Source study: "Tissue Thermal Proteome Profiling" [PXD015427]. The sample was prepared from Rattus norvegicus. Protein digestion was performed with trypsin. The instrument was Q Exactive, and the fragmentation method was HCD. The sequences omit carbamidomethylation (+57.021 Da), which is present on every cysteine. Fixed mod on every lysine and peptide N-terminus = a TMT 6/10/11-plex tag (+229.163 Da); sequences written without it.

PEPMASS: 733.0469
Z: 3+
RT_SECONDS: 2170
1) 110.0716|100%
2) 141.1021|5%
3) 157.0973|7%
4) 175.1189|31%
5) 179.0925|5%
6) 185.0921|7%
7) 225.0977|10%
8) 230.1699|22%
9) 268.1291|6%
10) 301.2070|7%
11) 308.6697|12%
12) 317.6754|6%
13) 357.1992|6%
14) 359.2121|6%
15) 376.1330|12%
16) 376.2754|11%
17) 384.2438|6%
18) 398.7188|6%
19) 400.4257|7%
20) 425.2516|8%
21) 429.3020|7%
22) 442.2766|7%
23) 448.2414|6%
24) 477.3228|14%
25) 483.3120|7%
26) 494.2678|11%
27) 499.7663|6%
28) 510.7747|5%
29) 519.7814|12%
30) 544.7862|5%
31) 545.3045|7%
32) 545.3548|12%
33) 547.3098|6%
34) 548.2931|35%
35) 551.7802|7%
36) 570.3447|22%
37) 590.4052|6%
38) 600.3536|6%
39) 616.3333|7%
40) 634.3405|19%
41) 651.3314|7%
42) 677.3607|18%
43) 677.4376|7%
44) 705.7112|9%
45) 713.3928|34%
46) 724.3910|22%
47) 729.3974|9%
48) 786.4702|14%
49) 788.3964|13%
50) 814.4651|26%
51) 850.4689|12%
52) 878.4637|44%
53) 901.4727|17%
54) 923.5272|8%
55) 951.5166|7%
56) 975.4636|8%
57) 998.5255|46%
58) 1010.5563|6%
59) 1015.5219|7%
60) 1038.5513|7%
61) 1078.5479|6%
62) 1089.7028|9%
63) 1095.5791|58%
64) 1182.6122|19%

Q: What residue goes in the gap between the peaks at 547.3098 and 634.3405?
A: They sit 87.0307 apart, and that matches serine (S) (residue mass 87.0320).

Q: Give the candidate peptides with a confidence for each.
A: AM(ox)VSPFHSPPSTPSSPGIR
Confidence: 99%

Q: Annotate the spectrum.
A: 175.1189 (y1+); 442.2766 (y4+); 713.3928 (y7+); 357.1992 (y7++); 901.4727 (y9+); 998.5255 (y10+); 499.7663 (y10++); 1095.5791 (y11+); 548.2931 (y11++); 1182.6122 (y12+); 301.2070 (b1+); 448.2414 (b2+); 547.3098 (b3+); 634.3405 (b4+); 878.4637 (b6+); 1015.5219 (b7+); 551.7802 (b8++); 425.2516 (y4-NH3+); 398.7188 (y8-H2O++); 1078.5479 (y11-NH3+); 651.3314 (y13-H2O++); 384.2438 (b2-CH4SO+); 483.3120 (b3-CH4SO+); 570.3447 (b4-CH4SO+); 814.4651 (b6-CH4SO+); 1038.5513 (b8-CH4SO+); 850.4689 (a6+); 157.0973 (int SP-CO); 185.0921 (int SP); 225.0977 (int HS); 110.0716 (imm. H); 230.1699 (cleaved tag)

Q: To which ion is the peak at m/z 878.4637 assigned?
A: The signal at m/z 878.4637 is annotated b6+: the first 6 residues (AMVSPF), charge 1+.

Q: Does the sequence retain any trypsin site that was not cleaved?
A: Missed cleavages: none.

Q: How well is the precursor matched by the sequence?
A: m/z (calc) = 733.0473; error = -0.5 ppm.